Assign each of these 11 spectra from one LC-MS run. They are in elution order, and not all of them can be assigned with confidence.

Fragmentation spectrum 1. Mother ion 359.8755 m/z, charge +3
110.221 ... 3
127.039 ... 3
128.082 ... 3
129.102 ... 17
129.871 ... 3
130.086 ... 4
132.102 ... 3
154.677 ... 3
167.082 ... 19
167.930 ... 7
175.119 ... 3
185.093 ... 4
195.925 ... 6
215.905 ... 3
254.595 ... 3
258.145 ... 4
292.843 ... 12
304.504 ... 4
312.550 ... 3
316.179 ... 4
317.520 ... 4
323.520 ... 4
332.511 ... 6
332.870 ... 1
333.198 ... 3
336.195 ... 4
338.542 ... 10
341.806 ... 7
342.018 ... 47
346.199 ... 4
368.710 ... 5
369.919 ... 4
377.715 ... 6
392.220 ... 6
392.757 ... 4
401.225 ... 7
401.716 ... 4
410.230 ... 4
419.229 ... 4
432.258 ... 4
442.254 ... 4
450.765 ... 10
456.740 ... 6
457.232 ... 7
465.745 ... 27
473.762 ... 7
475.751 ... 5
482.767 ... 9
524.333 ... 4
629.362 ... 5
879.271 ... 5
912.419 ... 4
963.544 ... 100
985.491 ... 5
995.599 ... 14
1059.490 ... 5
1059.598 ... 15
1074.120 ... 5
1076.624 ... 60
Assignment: unassigned
Measured neutral mass: 1076.605 Da

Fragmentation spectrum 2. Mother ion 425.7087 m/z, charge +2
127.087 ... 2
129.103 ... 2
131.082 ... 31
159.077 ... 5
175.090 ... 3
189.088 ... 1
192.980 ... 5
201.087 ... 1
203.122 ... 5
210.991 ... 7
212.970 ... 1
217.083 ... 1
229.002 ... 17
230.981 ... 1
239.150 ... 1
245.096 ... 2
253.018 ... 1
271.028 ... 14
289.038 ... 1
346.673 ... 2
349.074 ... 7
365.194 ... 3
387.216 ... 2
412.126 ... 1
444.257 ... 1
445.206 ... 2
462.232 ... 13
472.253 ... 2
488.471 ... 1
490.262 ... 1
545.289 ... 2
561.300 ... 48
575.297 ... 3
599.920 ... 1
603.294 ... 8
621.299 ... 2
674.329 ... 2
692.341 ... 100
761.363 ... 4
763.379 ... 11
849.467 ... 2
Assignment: SAMVRSEA
Match probability: 98%
Other candidates: none
Measured neutral mass: 849.403 Da
Annotated peaks:
127.087 ... 2 = unassigned
129.103 ... 2 = unassigned
131.082 ... 31 = a2
159.077 ... 5 = b2
175.090 ... 3 = unassigned
189.088 ... 1 = int. SE-CO
192.980 ... 5 = unassigned
201.087 ... 1 = y2-H2O
203.122 ... 5 = unassigned
210.991 ... 7 = unassigned
212.970 ... 1 = unassigned
217.083 ... 1 = int. SE
229.002 ... 17 = unassigned
230.981 ... 1 = unassigned
239.150 ... 1 = unassigned
245.096 ... 2 = unassigned
253.018 ... 1 = unassigned
271.028 ... 14 = unassigned
289.038 ... 1 = unassigned
346.673 ... 2 = y6++
349.074 ... 7 = unassigned
365.194 ... 3 = unassigned
387.216 ... 2 = int. MVR
412.126 ... 1 = unassigned
444.257 ... 1 = unassigned
445.206 ... 2 = y4-NH3
462.232 ... 13 = y4
472.253 ... 2 = int. VRSE
488.471 ... 1 = unassigned
490.262 ... 1 = unassigned
545.289 ... 2 = b5
561.300 ... 48 = y5
575.297 ... 3 = unassigned
599.920 ... 1 = unassigned
603.294 ... 8 = unassigned
621.299 ... 2 = unassigned
674.329 ... 2 = y6-H2O
692.341 ... 100 = y6
761.363 ... 4 = b7
763.379 ... 11 = y7
849.467 ... 2 = unassigned

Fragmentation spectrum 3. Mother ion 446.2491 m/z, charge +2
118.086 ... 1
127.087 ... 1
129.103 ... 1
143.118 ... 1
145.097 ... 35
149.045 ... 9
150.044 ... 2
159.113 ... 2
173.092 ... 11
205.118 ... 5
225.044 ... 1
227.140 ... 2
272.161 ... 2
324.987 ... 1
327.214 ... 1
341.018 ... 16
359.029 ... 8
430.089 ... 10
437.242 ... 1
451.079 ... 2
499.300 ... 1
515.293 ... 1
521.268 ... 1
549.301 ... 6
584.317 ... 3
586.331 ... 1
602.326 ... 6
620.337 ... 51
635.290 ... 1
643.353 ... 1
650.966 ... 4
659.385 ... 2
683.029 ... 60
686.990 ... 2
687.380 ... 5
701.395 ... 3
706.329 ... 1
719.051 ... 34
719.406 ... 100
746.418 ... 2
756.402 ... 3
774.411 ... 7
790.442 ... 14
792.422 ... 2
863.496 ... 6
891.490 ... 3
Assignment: TGLARSTSV
Match probability: 98%
Other candidates: none
Measured neutral mass: 890.484 Da
Annotated peaks:
118.086 ... 1 = y1
127.087 ... 1 = unassigned
129.103 ... 1 = unassigned
143.118 ... 1 = unassigned
145.097 ... 35 = unassigned
149.045 ... 9 = unassigned
150.044 ... 2 = unassigned
159.113 ... 2 = unassigned
173.092 ... 11 = unassigned
205.118 ... 5 = y2
225.044 ... 1 = unassigned
227.140 ... 2 = unassigned
272.161 ... 2 = b3
324.987 ... 1 = unassigned
327.214 ... 1 = unassigned
341.018 ... 16 = unassigned
359.029 ... 8 = unassigned
430.089 ... 10 = unassigned
437.242 ... 1 = parent-H2O++
451.079 ... 2 = unassigned
499.300 ... 1 = b5
515.293 ... 1 = unassigned
521.268 ... 1 = unassigned
549.301 ... 6 = y5
584.317 ... 3 = unassigned
586.331 ... 1 = b6
602.326 ... 6 = y6-H2O
620.337 ... 51 = y6
635.290 ... 1 = unassigned
643.353 ... 1 = unassigned
650.966 ... 4 = unassigned
659.385 ... 2 = a7
683.029 ... 60 = unassigned
686.990 ... 2 = unassigned
687.380 ... 5 = b7
701.395 ... 3 = unassigned
706.329 ... 1 = unassigned
719.051 ... 34 = unassigned
719.406 ... 100 = unassigned
746.418 ... 2 = a8
756.402 ... 3 = b8-H2O
774.411 ... 7 = b8
790.442 ... 14 = y8
792.422 ... 2 = unassigned
863.496 ... 6 = unassigned
891.490 ... 3 = parent

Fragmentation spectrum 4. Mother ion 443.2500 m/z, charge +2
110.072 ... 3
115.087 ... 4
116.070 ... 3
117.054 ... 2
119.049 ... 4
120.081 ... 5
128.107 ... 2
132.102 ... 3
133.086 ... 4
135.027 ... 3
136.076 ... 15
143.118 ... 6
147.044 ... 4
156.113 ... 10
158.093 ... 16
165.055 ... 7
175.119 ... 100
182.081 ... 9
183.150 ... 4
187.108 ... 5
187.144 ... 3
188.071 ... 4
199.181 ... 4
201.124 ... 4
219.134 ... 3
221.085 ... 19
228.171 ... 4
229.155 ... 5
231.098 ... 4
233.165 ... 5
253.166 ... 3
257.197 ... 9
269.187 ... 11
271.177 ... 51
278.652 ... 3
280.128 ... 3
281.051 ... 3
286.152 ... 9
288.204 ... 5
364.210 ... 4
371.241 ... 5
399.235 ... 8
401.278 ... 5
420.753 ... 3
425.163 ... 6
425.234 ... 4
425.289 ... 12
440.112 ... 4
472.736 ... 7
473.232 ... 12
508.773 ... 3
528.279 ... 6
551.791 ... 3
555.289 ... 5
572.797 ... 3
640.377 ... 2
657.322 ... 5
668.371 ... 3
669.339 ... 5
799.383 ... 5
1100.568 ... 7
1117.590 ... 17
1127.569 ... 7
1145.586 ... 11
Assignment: no peptide assigned
Measured neutral mass: 884.485 Da

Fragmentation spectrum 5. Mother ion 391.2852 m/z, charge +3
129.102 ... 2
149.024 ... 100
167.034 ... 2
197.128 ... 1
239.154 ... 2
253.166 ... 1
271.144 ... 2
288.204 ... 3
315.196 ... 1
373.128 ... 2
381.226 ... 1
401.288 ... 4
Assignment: no reliable match
Measured neutral mass: 1170.834 Da

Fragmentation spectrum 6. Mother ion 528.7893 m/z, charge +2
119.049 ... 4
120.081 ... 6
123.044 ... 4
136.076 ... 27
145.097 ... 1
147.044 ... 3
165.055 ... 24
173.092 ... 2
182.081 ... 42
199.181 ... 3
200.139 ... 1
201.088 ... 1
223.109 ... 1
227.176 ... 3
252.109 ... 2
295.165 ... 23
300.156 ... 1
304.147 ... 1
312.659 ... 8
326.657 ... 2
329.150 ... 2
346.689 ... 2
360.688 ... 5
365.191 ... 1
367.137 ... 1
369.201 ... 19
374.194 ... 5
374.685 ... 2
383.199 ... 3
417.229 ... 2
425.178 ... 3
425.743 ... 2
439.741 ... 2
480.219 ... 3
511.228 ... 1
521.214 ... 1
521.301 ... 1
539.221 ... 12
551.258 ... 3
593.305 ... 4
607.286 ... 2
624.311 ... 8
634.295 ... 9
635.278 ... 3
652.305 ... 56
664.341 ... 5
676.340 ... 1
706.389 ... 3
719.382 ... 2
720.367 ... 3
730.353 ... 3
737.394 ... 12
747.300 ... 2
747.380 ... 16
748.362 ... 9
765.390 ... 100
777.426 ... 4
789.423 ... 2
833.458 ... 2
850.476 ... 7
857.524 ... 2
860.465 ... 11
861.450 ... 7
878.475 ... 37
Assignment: unidentified
Measured neutral mass: 1055.564 Da

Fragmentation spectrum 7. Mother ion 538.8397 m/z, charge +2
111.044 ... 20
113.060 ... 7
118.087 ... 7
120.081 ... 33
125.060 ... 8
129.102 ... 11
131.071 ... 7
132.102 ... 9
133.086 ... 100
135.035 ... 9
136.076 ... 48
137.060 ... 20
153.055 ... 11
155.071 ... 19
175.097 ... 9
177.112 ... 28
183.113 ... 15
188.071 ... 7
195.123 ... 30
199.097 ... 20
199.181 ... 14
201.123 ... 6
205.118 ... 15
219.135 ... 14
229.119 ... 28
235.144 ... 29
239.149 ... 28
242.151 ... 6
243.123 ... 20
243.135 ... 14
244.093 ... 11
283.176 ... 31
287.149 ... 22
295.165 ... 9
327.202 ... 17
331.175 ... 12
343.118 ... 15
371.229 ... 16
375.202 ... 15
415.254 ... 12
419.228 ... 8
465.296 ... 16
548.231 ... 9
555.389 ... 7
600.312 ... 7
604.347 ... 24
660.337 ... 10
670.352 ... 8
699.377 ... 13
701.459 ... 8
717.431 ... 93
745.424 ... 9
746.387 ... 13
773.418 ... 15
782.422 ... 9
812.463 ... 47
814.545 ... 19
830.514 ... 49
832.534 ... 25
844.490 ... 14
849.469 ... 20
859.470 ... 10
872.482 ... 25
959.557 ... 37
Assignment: no peptide assigned
Measured neutral mass: 1075.665 Da

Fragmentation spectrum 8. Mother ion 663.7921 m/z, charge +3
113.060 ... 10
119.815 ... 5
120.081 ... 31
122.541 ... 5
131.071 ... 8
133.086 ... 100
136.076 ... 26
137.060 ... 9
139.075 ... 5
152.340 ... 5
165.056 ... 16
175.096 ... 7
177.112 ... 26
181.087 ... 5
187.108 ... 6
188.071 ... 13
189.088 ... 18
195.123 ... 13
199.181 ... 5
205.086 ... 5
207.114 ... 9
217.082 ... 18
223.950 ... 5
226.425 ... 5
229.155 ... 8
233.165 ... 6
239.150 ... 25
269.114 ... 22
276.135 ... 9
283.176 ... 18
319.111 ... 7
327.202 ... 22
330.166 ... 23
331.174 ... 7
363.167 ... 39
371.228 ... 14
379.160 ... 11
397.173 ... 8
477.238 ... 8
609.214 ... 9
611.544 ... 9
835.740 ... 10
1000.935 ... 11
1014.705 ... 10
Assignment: not identified
Measured neutral mass: 1988.354 Da

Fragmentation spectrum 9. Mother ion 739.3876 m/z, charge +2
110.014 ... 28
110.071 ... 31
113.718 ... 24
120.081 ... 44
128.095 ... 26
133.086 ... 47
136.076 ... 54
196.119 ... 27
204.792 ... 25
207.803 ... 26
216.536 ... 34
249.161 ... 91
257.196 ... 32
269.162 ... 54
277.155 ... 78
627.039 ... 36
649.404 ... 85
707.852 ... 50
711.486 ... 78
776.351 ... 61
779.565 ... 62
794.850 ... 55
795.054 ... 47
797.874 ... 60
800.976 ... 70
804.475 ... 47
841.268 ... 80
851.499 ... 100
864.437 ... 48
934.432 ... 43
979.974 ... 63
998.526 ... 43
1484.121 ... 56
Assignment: no reliable match
Measured neutral mass: 1476.761 Da

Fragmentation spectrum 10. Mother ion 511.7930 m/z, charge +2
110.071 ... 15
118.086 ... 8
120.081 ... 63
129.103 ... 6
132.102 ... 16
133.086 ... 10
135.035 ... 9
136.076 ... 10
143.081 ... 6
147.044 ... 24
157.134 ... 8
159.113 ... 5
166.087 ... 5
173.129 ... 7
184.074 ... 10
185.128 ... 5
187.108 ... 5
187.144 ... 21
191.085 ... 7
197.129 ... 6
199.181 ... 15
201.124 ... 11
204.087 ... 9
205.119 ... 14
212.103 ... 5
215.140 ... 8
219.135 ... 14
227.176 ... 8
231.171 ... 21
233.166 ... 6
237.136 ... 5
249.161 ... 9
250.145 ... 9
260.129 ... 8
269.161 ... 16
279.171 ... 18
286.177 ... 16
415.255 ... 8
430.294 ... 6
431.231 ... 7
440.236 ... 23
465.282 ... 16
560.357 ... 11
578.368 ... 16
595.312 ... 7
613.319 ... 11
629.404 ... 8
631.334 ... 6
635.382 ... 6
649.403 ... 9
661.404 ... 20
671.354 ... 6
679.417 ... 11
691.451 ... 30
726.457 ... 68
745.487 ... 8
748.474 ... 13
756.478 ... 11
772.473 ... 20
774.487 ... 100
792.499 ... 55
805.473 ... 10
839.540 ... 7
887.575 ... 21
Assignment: LLTSSEIFL
Match probability: 85%
Other candidates: other [15%]
Measured neutral mass: 1021.571 Da
Annotated peaks:
110.071 ... 15 = unassigned
118.086 ... 8 = unassigned
120.081 ... 63 = immonium F
129.103 ... 6 = unassigned
132.102 ... 16 = y1
133.086 ... 10 = unassigned
135.035 ... 9 = unassigned
136.076 ... 10 = unassigned
143.081 ... 6 = unassigned
147.044 ... 24 = unassigned
157.134 ... 8 = unassigned
159.113 ... 5 = unassigned
166.087 ... 5 = unassigned
173.129 ... 7 = unassigned
184.074 ... 10 = unassigned
185.128 ... 5 = unassigned
187.108 ... 5 = unassigned
187.144 ... 21 = unassigned
191.085 ... 7 = unassigned
197.129 ... 6 = unassigned
199.181 ... 15 = a2
201.124 ... 11 = unassigned
204.087 ... 9 = unassigned
205.119 ... 14 = unassigned
212.103 ... 5 = unassigned
215.140 ... 8 = unassigned
219.135 ... 14 = unassigned
227.176 ... 8 = b2
231.171 ... 21 = unassigned
233.166 ... 6 = unassigned
237.136 ... 5 = unassigned
249.161 ... 9 = unassigned
250.145 ... 9 = unassigned
260.129 ... 8 = unassigned
269.161 ... 16 = unassigned
279.171 ... 18 = y2
286.177 ... 16 = unassigned
415.255 ... 8 = b4
430.294 ... 6 = unassigned
431.231 ... 7 = unassigned
440.236 ... 23 = unassigned
465.282 ... 16 = unassigned
560.357 ... 11 = unassigned
578.368 ... 16 = unassigned
595.312 ... 7 = unassigned
613.319 ... 11 = b6-H2O
629.404 ... 8 = unassigned
631.334 ... 6 = b6
635.382 ... 6 = unassigned
649.403 ... 9 = unassigned
661.404 ... 20 = unassigned
671.354 ... 6 = unassigned
679.417 ... 11 = unassigned
691.451 ... 30 = unassigned
726.457 ... 68 = unassigned
745.487 ... 8 = unassigned
748.474 ... 13 = unassigned
756.478 ... 11 = unassigned
772.473 ... 20 = unassigned
774.487 ... 100 = unassigned
792.499 ... 55 = unassigned
805.473 ... 10 = unassigned
839.540 ... 7 = unassigned
887.575 ... 21 = unassigned

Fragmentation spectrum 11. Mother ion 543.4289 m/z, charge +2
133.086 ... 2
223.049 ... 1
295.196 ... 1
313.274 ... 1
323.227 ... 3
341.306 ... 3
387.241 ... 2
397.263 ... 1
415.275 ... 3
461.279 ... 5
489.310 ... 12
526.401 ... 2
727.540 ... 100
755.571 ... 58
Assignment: unassigned
Measured neutral mass: 1084.843 Da

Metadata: This one is from Homo sapiens. Conditions of this sample: material: primary tumor tissue (colon); clinical group: colorectal signet ring cell carcinoma; extract: HLA class I peptides (W6/32 immunoprecipitation). Proteolytic digestion was not part of the sample preparation. Mass spectrometer: Orbitrap Ascend.